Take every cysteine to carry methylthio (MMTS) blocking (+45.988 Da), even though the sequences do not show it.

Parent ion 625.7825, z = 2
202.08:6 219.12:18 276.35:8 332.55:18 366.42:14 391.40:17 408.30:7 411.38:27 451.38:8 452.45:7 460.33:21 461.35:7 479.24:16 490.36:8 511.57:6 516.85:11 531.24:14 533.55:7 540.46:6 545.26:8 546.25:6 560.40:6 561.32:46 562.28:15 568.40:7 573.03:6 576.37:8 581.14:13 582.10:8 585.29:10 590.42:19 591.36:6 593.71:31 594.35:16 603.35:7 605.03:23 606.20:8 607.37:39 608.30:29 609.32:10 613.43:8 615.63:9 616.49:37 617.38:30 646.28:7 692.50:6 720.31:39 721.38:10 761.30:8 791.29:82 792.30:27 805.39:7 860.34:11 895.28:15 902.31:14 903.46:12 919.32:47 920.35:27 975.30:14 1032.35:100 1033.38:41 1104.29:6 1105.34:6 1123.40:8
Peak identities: 276.35 [y_2], 391.40 [y_3], 490.36 [y_4], 605.03 [y_5], 720.31 [y_6], 791.29 [y_7], 919.32 [y_8], 1032.35 [y_9], 516.85 [y_9^2], 590.42 [y_10^2], 219.12 [b_2], 531.24 [b_5], 646.28 [b_6], 761.30 [b_7], 860.34 [b_8], 975.30 [b_9], 1104.29 [b_10], 902.31 [y_8-NH3], 202.08 [b_2-NH3], 460.33 [b_4 or y_8^2], 616.49 [precursor-H2O^2], 606.20 [y_5+i], 721.38 [y_6+i], 792.30 [y_7+i], 920.35 [y_8+i], 1033.38 [y_9+i]
Assignment: AM[+15.9949]LQADDVDEK (near certain)
Molecular formula: C50H83N13O22S
Precursor mass error: +0.7 ppm
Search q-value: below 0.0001
Neutral mass: 1249.550 Da
Order taken from the database: none

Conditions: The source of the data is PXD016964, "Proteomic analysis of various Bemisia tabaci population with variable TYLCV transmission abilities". Taxon: Bemisia tabaci. Recorded for this sample: material: whole adult insects; medium: cotton seedlings. The protein sample was treated with trypsin for digestion. The experiment used LTQ Orbitrap Velos as its mass spectrometer. Fragment tolerance: 0.5 m/z.